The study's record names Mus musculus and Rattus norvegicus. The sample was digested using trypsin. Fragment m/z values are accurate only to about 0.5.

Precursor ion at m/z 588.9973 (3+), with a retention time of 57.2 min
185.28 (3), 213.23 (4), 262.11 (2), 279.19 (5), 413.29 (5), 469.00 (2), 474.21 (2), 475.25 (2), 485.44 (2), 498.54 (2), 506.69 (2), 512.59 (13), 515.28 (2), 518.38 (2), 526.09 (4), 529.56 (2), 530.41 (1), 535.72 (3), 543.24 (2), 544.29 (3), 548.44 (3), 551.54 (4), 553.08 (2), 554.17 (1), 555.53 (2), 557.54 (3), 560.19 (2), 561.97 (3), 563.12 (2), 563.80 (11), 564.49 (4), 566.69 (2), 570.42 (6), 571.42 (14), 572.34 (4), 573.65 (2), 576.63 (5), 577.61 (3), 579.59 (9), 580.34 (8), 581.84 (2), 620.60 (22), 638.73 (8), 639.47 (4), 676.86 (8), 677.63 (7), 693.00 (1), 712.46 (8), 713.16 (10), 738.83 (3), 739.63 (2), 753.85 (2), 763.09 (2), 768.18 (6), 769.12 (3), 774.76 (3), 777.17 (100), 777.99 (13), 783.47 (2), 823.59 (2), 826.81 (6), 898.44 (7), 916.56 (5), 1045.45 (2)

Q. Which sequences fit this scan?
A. IVEAILNHPAFAEGKR, probability 0.99

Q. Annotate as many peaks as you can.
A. y10++ 563.80, y11++ 620.60, y12++ 676.86, y13++ 712.46, y14++ 777.17, b2+ 213.23, b4+ 413.29, b6+ 639.47, y14-H2O+++ 512.59, a2+ 185.28